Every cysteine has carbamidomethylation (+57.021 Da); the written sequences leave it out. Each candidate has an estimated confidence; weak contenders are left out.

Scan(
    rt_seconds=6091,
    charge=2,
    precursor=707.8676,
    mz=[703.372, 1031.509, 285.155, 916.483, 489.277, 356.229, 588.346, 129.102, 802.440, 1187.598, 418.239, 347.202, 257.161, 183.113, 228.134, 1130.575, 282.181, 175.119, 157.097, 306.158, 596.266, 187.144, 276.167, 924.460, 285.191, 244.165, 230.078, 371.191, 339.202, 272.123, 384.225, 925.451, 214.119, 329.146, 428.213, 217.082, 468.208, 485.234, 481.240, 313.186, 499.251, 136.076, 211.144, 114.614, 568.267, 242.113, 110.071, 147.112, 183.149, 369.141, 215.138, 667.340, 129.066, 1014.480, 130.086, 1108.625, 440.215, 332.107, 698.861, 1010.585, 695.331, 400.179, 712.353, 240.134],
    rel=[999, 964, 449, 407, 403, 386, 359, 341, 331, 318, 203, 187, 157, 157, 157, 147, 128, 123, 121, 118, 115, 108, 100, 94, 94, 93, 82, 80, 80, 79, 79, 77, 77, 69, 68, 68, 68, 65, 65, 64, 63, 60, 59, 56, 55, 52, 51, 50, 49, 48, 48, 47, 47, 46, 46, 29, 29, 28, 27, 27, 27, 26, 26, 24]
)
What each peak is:
m/z 175.12: y1 +R
m/z 276.17: y2 +T
m/z 347.20: y3 +A
m/z 418.24: y4 +A
m/z 489.28: y5 +A
m/z 588.35: y6 +V
m/z 703.37: y7 +D
m/z 802.44: y8 +V
m/z 916.48: y9 +N
m/z 1031.51: y10 +D
m/z 1130.58: y11 +V
m/z 1187.60: y12 +G
m/z 129.07: b2 +AG
m/z 228.13: b3 +V
m/z 285.16: b4 +G
m/z 384.23: b5 +V
m/z 499.25: b6 +D
m/z 1014.48: y10-NH3
m/z 481.24: b6-H2O
m/z 596.27: b7-NH3
m/z 695.33: b8-NH3
m/z 257.16: a4
m/z 356.23: a5
m/z 698.86: prec-H2O(2+)
m/z 129.10: int(GV-CO)
m/z 157.10: int(GV)
m/z 214.12: int(NV)
m/z 230.08: int(DN)
m/z 272.12: int(GVD)
m/z 313.19: int(GVGV)
m/z 329.15: int(VDN)
m/z 371.19: int(VGVD)
m/z 428.21: int(VDNV)
Sequence: AGVGVDNVDVAAATR, very strong, 99%
Theoretical neutral mass: 1413.7212 Da | Share of listed intensity explained: 78% | Cleavages seen: 13 of 14 | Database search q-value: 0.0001 | Observed mass: 1413.721 Da | Order not shown by the fragments: A1-G2

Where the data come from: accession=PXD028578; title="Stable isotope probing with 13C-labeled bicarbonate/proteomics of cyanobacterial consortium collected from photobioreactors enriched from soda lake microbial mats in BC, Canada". Digestion was done with trypsin. The instrument in this experiment was Q Exactive; ions were fragmented by HCD.